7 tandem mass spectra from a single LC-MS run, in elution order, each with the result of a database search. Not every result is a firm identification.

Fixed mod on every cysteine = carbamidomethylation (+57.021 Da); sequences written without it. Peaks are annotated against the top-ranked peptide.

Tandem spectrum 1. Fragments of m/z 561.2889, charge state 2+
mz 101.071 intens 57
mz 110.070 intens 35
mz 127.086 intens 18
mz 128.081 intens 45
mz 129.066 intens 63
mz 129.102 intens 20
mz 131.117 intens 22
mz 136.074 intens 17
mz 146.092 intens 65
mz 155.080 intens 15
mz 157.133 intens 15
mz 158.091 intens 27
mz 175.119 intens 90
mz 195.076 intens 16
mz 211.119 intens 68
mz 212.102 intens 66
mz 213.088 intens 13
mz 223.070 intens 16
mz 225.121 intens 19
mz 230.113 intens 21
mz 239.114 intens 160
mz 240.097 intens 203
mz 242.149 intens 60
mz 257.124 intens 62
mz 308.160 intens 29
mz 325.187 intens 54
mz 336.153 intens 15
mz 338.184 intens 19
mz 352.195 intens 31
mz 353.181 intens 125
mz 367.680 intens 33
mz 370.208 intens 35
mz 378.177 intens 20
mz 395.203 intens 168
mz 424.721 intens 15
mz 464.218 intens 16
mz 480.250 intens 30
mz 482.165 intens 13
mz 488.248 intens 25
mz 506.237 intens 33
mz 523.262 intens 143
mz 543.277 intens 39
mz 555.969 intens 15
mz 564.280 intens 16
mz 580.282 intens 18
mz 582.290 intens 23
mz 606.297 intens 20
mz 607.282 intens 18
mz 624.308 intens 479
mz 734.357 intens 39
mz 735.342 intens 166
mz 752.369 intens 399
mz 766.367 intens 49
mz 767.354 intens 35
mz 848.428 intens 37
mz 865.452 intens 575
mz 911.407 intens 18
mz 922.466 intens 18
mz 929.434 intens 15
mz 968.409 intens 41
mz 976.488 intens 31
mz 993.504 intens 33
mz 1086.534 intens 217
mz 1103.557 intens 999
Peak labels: 175.119 [y1+ +R], 338.184 [y2+ +Y], 395.203 [y3+ +G], 523.262 [y4+ +Q], 624.308 [y5+ +T], 752.369 [y6+ +Q], 865.452 [y7+ +L], 993.504 [y8+ +Q], 257.124 [b2+ +QQ], 370.208 [b3+ +L], 158.091 [y1-NH3+], 378.177 [y3-NH3+], 506.237 [y4-NH3+], 606.297 [y5-H2O+], 607.282 [y5-NH3+], 734.357 [y6-H2O+], 735.342 [y6-NH3+], 367.680 [y6-H2O++], 848.428 [y7-NH3+], 424.721 [y7-NH3++], 976.488 [y8-NH3+], 239.114 [b2-H2O+], 240.097 [b2-NH3+], 352.195 [b3-H2O+], 353.181 [b3-NH3+], 582.290 [b5-NH3+], 101.071 [a1+], 212.102 [internal-QT-H2O], 230.113 [internal-QT], 242.149 [internal-QL], 136.074 [imm(Y)]
Proposed peptide: QQLQTQGYR, probability 0.99
Calculated mass: 1120.5625 Da
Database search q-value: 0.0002

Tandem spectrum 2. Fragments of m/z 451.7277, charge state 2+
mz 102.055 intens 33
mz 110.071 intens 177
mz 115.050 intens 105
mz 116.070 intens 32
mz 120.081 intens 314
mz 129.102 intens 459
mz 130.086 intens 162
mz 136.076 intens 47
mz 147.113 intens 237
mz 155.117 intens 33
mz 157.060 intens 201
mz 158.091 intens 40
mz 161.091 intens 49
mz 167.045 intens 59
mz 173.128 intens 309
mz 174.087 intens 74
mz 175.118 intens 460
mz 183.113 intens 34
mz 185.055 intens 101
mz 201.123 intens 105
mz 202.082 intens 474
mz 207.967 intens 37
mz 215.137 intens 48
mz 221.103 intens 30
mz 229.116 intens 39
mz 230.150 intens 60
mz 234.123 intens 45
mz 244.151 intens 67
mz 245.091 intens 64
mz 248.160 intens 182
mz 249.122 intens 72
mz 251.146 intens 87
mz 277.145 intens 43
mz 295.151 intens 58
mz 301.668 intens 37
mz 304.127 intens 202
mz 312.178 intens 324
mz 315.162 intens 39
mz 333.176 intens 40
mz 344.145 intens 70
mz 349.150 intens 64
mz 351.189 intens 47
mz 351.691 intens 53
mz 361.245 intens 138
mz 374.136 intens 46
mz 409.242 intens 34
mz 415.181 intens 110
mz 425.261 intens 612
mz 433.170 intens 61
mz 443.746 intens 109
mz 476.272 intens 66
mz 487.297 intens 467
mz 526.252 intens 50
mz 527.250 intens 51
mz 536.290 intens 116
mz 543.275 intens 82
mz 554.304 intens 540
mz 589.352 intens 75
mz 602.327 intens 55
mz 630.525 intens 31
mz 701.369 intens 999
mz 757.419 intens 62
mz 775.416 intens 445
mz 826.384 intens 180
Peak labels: 175.118 [y1+ +R], 312.178 [y2+ +H], 425.261 [y3+ +I], 554.304 [y4+ +E], 701.369 [y5+ +F], 351.189 [y5++], 202.082 [b2+ +SN], 349.150 [b3+ +F], 158.091 [y1-NH3+], 295.151 [y2-NH3+], 536.290 [y4-H2O+], 185.055 [b2-NH3+], 174.087 [a2+], 102.055 [imm(E)], 110.071 [imm(H)], 120.081 [imm(F)]
Proposed peptide: SNFEIHR, probability 0.95
Calculated mass: 901.4406 Da
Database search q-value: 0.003

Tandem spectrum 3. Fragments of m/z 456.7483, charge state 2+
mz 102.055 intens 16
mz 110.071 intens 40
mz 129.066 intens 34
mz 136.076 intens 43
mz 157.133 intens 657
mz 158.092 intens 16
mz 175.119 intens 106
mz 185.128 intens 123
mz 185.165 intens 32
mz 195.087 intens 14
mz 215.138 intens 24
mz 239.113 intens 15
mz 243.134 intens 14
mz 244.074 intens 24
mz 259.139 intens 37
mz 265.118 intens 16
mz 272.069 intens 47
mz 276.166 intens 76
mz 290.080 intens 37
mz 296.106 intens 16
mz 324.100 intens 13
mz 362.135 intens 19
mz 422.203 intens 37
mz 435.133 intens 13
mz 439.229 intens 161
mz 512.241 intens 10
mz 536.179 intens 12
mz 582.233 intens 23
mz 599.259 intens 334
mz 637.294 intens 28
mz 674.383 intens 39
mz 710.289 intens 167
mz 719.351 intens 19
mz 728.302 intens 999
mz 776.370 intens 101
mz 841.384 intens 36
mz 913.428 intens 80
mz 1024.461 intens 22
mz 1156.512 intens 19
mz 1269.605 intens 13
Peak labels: 175.119 [y1+ +R], 674.383 [y6+], 239.113 [b2+ +TH], 158.092 [y1-NH3+], 110.071 [imm(H)]
Proposed peptide: THSADLLR, probability 0.45 or FVNLYTR, probability 0.15
Different peptides fit this precursor.

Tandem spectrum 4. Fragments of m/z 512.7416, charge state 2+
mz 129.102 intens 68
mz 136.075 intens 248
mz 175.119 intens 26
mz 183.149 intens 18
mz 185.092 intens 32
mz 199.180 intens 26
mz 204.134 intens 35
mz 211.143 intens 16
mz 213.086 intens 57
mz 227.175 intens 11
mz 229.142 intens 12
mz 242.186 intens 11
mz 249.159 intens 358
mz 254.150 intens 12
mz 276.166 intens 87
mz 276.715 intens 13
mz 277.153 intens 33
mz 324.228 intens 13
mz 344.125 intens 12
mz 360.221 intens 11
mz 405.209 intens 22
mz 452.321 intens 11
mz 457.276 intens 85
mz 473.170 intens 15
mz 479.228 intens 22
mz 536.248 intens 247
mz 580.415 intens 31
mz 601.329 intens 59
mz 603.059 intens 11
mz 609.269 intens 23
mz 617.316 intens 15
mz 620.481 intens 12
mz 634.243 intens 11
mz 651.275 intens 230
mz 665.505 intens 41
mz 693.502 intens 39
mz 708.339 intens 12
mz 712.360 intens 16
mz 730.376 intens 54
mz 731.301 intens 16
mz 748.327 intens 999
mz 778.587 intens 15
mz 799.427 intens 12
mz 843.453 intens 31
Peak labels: 175.119 [y1+ +R], 276.166 [y2+ +T], 405.209 [y3+ +E], 536.248 [y4+ +M], 651.275 [y5+ +D], 748.327 [y6+ +P], 277.153 [b2+ +YI], 634.243 [y5-NH3+], 731.301 [b6-H2O+], 249.159 [a2+], 183.149 [internal-IP-CO], 185.092 [internal-PD-CO], 211.143 [internal-IP], 213.086 [internal-PD], 344.125 [internal-PDM], 473.170 [internal-PDME], 136.075 [imm(Y)]
Proposed peptide: YIPDMETR, probability 0.99
Calculated mass: 1023.4695 Da
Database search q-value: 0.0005
Looks chimeric with: LKKPILLEGSPGVGK (3+, m/z 512.66): 204.134 [y2+], 242.186 [b2+], 360.221 [y4+], 457.276 [y5+], 580.415 [b5+], 601.329 [y7+], 693.502 [b6+], 730.376 [y8+], 843.453 [y9+]

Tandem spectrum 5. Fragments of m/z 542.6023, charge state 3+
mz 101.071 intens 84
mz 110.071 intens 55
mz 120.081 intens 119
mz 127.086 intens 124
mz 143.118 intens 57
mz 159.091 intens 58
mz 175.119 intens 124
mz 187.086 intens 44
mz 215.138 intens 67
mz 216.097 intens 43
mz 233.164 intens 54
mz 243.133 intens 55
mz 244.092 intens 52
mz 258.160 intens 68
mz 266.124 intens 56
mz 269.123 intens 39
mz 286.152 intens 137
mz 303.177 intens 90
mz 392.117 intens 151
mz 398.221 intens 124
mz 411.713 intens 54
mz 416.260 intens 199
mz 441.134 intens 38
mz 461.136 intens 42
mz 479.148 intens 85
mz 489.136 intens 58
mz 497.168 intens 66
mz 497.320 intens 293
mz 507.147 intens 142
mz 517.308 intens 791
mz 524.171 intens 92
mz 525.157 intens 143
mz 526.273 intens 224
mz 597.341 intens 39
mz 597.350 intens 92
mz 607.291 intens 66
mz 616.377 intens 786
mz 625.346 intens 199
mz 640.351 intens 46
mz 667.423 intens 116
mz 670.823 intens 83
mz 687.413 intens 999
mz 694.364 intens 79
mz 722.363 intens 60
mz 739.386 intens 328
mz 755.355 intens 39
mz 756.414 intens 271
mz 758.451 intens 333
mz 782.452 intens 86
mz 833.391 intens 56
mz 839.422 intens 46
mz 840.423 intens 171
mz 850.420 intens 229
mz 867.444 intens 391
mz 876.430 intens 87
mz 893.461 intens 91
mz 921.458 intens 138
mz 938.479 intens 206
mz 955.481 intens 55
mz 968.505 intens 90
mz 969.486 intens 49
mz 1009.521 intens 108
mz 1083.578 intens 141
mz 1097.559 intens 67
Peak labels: 497.320 [y4+], 667.423 [y6+ +GL], 782.452 [y7+ +D], 968.505 [y9+ +GE], 1097.559 [y10+ +E], 670.823 [y12++ +NE], 286.152 [b2+ +VW], 755.355 [y13-NH3++], 258.160 [a2+], 159.091 [imm(W)]
Proposed peptide: VWNEEGEDGLPRPK, probability 0.90
Calculated mass: 1624.7845 Da
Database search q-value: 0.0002

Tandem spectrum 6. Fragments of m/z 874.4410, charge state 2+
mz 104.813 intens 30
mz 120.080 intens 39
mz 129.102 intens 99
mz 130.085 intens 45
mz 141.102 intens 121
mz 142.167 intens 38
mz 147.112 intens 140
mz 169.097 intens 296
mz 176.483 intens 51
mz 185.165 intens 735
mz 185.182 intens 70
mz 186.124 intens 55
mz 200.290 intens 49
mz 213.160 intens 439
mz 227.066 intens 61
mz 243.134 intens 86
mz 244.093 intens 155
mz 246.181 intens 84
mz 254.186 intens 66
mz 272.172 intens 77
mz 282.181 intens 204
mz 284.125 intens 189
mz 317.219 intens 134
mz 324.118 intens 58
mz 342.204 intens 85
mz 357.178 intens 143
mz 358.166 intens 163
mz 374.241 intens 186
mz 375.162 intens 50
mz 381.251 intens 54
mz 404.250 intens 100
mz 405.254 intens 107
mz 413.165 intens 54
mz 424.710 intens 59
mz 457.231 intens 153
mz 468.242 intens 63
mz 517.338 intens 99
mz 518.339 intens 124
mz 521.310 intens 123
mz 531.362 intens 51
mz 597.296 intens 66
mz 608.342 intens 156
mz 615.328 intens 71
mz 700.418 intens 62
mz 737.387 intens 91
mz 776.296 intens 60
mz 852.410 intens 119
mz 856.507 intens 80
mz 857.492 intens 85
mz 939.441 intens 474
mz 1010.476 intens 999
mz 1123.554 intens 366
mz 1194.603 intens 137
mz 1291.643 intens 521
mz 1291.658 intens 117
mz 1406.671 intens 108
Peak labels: 147.112 [y1+ +K], 246.181 [y2+ +V], 317.219 [y3+ +A], 374.241 [y4+ +G], 521.310 [y5+ +F], 608.342 [y6+ +S], 737.387 [y7+ +E], 852.410 [y8+ +D], 939.441 [y9+ +S], 1010.476 [y10+ +A], 1123.554 [y11+ +I], 1194.603 [y12+ +A], 1291.658 [y13+ +P], 1406.671 [y14+ +D], 213.160 [b2+ +VL], 342.204 [b3+ +E], 457.231 [b4+ +D], 129.102 [y1-H2O+], 130.085 [y1-NH3+], 185.165 [a2+], 141.102 [internal-PA-CO], 169.097 [internal-PA], 243.134 [internal-LE], 282.181 [internal-PAI], 284.125 [internal-DPA], 413.165 [internal-EDPA], 120.080 [imm(F)]
Proposed peptide: VLEDPAIASDESFGAVK, probability 0.99
Calculated mass: 1746.8676 Da
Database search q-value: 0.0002

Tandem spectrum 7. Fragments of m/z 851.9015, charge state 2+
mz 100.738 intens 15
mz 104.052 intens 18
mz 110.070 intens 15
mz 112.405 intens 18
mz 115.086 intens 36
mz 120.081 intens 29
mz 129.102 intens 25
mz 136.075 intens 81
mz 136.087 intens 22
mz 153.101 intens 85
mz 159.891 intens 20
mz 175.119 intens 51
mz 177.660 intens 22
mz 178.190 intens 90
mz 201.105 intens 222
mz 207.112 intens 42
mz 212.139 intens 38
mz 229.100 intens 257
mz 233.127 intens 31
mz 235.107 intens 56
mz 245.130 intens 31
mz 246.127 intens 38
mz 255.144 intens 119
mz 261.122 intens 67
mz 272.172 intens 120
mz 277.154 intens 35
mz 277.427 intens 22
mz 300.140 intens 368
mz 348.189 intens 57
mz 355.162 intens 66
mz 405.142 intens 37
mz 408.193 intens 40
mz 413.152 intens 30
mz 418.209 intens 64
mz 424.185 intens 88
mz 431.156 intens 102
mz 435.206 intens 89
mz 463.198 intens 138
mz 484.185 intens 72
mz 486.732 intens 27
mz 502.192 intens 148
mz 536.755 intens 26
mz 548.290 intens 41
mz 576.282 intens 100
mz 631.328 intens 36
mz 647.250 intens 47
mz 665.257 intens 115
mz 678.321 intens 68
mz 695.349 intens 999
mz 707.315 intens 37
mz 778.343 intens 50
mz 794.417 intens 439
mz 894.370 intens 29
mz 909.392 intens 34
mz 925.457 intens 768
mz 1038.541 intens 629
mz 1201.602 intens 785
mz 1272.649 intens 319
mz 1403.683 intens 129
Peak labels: 175.119 [y1+ +R], 272.172 [y2+ +P], 695.349 [y5+ +PYY], 794.417 [y6+ +V], 925.457 [y7+ +M], 1038.541 [y8+ +L], 1201.602 [y9+ +Y], 1272.649 [y10+ +A], 1403.683 [y11+ +M], 431.156 [b4+], 502.192 [b5+ +A], 665.257 [b6+ +Y], 778.343 [b7+ +L], 909.392 [b8+ +M], 255.144 [y2-NH3+], 418.209 [y3-NH3+], 678.321 [y5-NH3+], 413.152 [b4-H2O+], 484.185 [b5-H2O+], 647.250 [b6-H2O+], 201.105 [internal-PM-CO], 207.112 [internal-AY-CO], 229.100 [internal-PM], 233.127 [internal-PY-CO], 235.107 [internal-AY], 245.130 [internal-LM], 261.122 [internal-PY], 277.154 [internal-YL], 348.189 [internal-AYL], 408.193 [internal-YLM], 424.185 [internal-PYY], 463.198 [internal-PMAY], 576.282 [internal-PMAYL], 104.052 [imm(M)], 136.075 [imm(Y)]
Proposed peptide: SDPMAYLMVPYYPR, probability 0.99
Calculated mass: 1701.7895 Da
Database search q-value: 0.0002

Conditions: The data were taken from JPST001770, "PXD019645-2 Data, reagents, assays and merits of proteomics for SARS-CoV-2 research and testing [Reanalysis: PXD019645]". The protein sample was treated with trypsin for digestion. Note that the instrument was Orbitrap Fusion Lumos.